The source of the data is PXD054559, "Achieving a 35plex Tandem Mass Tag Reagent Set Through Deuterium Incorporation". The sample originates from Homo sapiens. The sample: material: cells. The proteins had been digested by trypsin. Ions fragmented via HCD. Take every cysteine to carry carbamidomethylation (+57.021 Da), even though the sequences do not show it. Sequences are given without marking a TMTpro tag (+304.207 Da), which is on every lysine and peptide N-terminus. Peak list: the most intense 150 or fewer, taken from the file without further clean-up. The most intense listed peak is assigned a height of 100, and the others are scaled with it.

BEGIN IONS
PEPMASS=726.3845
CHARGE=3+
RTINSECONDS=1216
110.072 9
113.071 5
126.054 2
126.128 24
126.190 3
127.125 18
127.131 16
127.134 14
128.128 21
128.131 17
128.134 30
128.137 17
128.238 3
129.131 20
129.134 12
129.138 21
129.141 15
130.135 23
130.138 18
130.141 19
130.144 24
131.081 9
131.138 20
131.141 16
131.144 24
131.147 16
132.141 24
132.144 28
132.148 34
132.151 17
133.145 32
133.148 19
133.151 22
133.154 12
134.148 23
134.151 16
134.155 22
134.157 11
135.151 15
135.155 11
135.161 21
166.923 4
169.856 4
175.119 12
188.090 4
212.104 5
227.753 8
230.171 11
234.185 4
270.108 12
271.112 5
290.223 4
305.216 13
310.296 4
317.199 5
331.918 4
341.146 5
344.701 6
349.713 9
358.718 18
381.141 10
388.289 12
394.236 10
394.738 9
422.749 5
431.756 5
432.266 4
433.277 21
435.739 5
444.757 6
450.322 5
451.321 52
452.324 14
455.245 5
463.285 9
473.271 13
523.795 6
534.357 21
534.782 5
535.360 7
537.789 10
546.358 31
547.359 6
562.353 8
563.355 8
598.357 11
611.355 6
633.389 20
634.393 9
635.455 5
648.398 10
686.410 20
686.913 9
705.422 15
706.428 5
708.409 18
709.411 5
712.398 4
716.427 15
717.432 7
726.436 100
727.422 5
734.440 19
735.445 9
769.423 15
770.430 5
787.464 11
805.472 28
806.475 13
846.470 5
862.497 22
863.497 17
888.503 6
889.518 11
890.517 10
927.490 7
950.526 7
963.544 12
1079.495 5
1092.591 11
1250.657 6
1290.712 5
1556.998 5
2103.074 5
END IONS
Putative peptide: QISTAGTEASGTGNM(ox)K
P(correct): 0.99
Not ruled out: n/a
Modified residues: oxidation on M15
Monoisotopic mass: 2176.1291 Da
Cleavages seen: 14 of 15
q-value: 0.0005
Neutral mass: 2176.132 Da
Fragment matches: tag reporter 126.128, tag reporter 127.125, tag reporter 127.131, tag reporter 127.134, tag reporter 128.128, tag reporter 128.131, tag reporter 128.134, tag reporter 128.137, tag reporter 129.131, tag reporter 129.134, tag reporter 129.138, tag reporter 129.141, tag reporter 130.135, tag reporter 130.138, tag reporter 130.141, tag reporter 130.144, tag reporter 131.138, tag reporter 131.141, tag reporter 131.144, tag reporter 131.147, tag reporter 132.141, tag reporter 132.144, tag reporter 132.148, tag reporter 132.151, tag reporter 133.145, tag reporter 133.148, tag reporter 133.151, tag reporter 133.154, tag reporter 134.148, tag reporter 134.151, tag reporter 134.155, tag reporter 134.157, tag reporter 135.151, tag reporter 135.155, tag reporter 135.161, whole tag 305.216, b1 433.277, y5 2+ 435.739, y1 451.321, y1 iso1 452.324, y6-H2O 2+ 455.245, y2-CH4SO 534.357, y2-CH4SO iso1 535.360, b2 546.358, b2 iso1 547.359, y2 598.357, b3 633.389, b3 iso1 634.393, y3-CH4SO 648.398, y4-CH4SO 705.422, y4-CH4SO iso1 706.428, y3 712.398, b4-H2O 716.427, b4-H2O iso1 717.432, b4 734.440, b4 iso1 735.445, y4 769.423, y4 iso1 770.430, b5-H2O 787.464, b5 805.472, y5-CH4SO 806.475, b6 862.497, y6-CH4SO 863.497, y6 927.490, y7-CH4SO 950.526, b7 963.544, b8 1092.591, b10 1250.657